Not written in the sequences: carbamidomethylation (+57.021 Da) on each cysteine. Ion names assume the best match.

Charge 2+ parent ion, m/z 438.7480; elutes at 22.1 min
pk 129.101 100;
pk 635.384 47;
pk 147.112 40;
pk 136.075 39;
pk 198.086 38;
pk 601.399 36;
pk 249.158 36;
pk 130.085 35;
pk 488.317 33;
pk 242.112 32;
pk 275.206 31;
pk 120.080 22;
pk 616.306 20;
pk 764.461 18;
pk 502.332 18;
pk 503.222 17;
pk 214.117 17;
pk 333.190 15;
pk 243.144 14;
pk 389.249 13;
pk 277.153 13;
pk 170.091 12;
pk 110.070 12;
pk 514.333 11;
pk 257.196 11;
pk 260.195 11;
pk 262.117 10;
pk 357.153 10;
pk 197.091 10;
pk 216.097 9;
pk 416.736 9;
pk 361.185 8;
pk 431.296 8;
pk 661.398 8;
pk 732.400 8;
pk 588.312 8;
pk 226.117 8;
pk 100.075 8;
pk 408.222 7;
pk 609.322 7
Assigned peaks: y1 +K = 147.112, y2 +K = 275.206, y4 +GV = 431.296, y5 +G = 488.317, y6 +F = 635.384, b2 +[Delta:H(2)C(2)]-TN = 242.112, b5 +FGG = 503.222, y1-H2O = 129.101, y1-NH3 = 130.085, y2-H2O = 257.196, y7-NH3 = 732.400, a1 = 100.075, a2 = 214.117, a3 = 361.185, internal FGG = 262.117, immonium F = 120.080
Candidate: [Delta:H(2)C(2)]-TNFGGVKK (0.90)
PTMs: an acetaldehyde adduct on the N-terminus | Species: Flavobacterium johnsoniae | Order not fixed by the main ion series: T1-N2

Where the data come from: Material from Flavobacterium johnsoniae UW101 was analysed. Experimental condition: strain: UW101; material: soluble fraction; extract: SDS-PAGE gel bands, trypsin digest. Protease used: trypsin. Instrument of acquisition: Orbitrap Fusion Lumos.